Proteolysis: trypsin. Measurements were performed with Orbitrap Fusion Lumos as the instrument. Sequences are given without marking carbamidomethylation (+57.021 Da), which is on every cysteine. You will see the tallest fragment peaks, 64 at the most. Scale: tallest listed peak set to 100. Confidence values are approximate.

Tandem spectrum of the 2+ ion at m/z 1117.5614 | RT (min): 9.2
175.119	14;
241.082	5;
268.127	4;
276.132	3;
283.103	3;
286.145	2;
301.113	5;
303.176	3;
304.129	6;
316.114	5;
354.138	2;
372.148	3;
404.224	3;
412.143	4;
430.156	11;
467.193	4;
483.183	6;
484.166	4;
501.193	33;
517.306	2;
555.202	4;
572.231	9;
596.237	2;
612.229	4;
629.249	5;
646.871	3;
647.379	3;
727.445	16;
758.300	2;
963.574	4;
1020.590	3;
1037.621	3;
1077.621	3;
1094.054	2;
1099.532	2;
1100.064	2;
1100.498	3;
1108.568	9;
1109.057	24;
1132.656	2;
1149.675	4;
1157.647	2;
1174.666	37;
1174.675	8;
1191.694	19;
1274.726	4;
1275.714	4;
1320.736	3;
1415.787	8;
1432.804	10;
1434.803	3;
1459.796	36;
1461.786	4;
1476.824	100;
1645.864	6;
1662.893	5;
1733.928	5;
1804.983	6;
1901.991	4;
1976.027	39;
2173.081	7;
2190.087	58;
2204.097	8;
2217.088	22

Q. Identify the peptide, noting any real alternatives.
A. [Acetyl]-SEGNAAGEPSTPGGPRPLLTGAR
Estimated probability: 99%

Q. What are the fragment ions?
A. {"175.119": "y1", "241.082": "b2-H2O", "283.103": "internal-EGN-H2O", "301.113": "internal-EGN", "303.176": "y3", "316.114": "b3", "404.224": "y4", "412.143": "b4-H2O", "430.156": "b4", "483.183": "b5-H2O", "484.166": "b5-NH3", "501.193": "b5", "517.306": "y5", "555.202": "b6-NH3", "572.231": "b6", "612.229": "b7-NH3", "629.249": "b7", "646.871": "y13++", "647.379": "y13++ iso1", "727.445": "y7", "758.300": "b8", "963.574": "y9-NH3", "1020.590": "y10-NH3", "1037.621": "y10", "1077.621": "y11-NH3", "1109.057": "parent-NH3++", "1174.666": "y12-NH3", "1191.694": "y12", "1274.726": "y13-H2O", "1275.714": "y13-NH3", "1459.796": "y15-NH3", "1476.824": "y15", "1645.864": "y17-NH3", "1662.893": "y17", "1733.928": "y18", "1901.991": "y20-NH3", "1976.027": "y21"}